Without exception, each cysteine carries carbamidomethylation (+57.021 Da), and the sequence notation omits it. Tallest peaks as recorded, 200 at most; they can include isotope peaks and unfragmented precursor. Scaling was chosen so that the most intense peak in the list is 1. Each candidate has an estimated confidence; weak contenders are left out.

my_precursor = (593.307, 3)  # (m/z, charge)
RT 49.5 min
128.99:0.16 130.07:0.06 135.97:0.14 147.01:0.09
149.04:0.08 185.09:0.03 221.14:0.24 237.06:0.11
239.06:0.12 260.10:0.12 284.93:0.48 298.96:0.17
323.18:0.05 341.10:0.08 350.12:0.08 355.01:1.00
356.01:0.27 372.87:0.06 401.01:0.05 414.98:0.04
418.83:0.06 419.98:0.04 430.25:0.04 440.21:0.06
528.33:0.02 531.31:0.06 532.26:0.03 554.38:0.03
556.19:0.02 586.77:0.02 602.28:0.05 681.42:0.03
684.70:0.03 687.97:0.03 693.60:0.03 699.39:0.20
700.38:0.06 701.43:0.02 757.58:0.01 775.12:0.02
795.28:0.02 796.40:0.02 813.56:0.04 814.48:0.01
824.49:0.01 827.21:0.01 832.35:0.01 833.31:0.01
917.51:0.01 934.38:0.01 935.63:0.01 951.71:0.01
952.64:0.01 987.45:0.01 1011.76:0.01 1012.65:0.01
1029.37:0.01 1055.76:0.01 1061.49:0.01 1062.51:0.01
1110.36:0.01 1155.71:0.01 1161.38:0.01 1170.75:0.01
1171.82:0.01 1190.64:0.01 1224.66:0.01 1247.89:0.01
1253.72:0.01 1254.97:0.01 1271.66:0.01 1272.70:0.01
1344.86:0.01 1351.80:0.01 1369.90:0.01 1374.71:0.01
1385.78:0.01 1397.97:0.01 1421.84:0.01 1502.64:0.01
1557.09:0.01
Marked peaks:
* 147.01 = y1 +K
* 260.10 = y2 +L
* 430.25 = y4 +AV
* 531.31 = y5 +T
* 602.28 = y6 +A
* 699.39 = y7 +P
* 350.12 = y7²⁺
* 813.56 = y8 +N
* 528.33 = y10²⁺ +NK
* 1271.66 = y12 +TD
* 693.60 = y13²⁺ +N
* 775.12 = y14²⁺ +Y
* 128.99 = b2 +GA
* 681.42 = y7-H2O
* 135.97 = imm. Y
* 532.26 = y5 M+1
* 700.38 = y7 M+1
* 814.48 = y8 M+1
* 1272.70 = y12 M+1
Best candidate: GATYNTDNKNPATAVLK - very strong, 99%
Formula: C76H124N22O27
Intensity explained: 25%
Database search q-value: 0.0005
Protein match: Tetraspanin (cd81a, Q6PFU1)
Protein's organism: Danio rerio
Order not fixed by the main ion series: G1-A2, T6-D7, N8-K9, A14-V15

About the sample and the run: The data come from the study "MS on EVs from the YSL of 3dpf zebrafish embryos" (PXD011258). The material is from Danio rerio. Digestion enzyme: trypsin. Peptides were fragmented with HCD and the spectra were recorded on LTQ Orbitrap. Fragment tolerance: 0.5 m/z.